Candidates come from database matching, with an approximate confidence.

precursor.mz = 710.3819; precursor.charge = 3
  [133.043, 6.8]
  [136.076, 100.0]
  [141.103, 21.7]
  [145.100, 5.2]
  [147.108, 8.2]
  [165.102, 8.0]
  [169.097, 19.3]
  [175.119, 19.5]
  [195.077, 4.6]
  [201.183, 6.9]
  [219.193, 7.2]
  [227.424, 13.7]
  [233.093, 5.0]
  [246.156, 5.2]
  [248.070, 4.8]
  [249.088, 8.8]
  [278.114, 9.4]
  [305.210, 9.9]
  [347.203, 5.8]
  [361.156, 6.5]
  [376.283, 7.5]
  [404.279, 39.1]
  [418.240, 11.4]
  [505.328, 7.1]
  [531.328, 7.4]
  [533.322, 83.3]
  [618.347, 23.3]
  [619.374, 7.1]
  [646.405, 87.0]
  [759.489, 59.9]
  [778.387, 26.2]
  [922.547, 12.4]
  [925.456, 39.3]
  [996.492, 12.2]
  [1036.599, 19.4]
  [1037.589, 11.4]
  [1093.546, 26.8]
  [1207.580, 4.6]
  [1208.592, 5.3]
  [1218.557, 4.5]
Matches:
1. [iTRAQ8plex]-VELLYNPAFC[Carbamidomethyl]SLATAR	firm
Modified residues: an iTRAQ 8-plex tag on the N-terminus and carbamidomethylation on C10
Precursor error: -2.6 ppm
Cleavages seen: 15 of 15
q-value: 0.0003
Annotated peaks:
imm(C(cam)) 133.043
imm(Y) 136.076
internal PA-CO 141.103
y3-H2O²⁺ 165.102
internal PA 169.097
y1 175.119
y2 246.156
internal C[Carbamidomethyl]S 248.070
internal YN 278.114
cleaved tag 305.210
y3 347.203
internal C[Carbamidomethyl]SL 361.156
a1 376.283
b1 404.279
y4 418.240
a2 505.328
y5 531.328
b2 533.322
y6 618.347
b3 646.405
b4 759.489
y7 778.387
b5 922.547
y8 925.456
y9 996.492
b6 1036.599
y10 1093.546
y11 1207.580
y11+i 1208.592

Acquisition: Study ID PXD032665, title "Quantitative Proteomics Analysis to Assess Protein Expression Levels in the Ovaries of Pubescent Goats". Source organism: Capra hircus. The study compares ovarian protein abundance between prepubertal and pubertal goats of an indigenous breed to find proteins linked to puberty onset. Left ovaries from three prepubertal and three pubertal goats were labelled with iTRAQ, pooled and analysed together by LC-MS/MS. Conditions of this sample: strain: Anhui white goat; material: ovary; itraq mix: prepubertal and pubertal ovaries. Digestion enzyme: trypsin. Instrument of acquisition: Q Exactive HF.